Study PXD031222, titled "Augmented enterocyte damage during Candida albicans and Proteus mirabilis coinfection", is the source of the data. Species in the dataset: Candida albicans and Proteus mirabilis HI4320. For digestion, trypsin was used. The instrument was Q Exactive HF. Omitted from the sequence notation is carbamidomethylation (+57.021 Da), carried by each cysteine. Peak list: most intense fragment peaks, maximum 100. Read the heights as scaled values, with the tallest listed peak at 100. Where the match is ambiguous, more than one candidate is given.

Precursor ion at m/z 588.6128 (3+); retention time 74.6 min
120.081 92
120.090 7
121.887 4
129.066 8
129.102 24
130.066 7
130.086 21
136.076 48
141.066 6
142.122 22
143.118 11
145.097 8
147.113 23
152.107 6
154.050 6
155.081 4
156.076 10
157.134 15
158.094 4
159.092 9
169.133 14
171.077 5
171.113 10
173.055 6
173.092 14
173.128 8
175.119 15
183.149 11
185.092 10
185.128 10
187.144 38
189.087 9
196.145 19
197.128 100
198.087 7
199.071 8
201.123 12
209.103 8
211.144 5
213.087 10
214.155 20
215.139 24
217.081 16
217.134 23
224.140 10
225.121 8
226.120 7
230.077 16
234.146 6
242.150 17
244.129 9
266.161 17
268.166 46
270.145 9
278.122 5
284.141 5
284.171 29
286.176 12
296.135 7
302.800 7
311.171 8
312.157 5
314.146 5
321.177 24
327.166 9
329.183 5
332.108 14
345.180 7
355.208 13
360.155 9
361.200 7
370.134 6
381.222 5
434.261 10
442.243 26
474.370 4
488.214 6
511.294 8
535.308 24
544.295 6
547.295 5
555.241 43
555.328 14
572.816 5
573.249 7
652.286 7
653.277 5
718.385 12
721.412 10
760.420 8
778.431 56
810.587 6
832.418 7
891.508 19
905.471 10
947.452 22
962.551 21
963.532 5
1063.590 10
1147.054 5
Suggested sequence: [-17.0265]-QSIENPNEFFTQQAK
P(correct): 90%
Monoisotopic mass: 1762.8162 Da | Mass error: +0.2 ppm | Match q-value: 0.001 | Observed mass: 1762.817 Da
Fragment assignments: [(147.113, "y1+"), (199.071, "b2+"), (312.157, "b3+"), (555.241, "b5+"), (129.102, "y1-H2O+"), (130.086, "y1-NH3+"), (201.123, "y2-NH3+"), (329.183, "y3-NH3+"), (171.077, "a2+"), (120.081, "immonium F")]
Probable second peptide in the scan: ITALGSVTISSK (2+), giving b2+ 215.139, y2+ 234.146, b3+ 286.176, y3+ 321.177, y4+ 434.261, y5+ 535.308, y7+ 721.412, y8+ 778.431, y10+ 962.551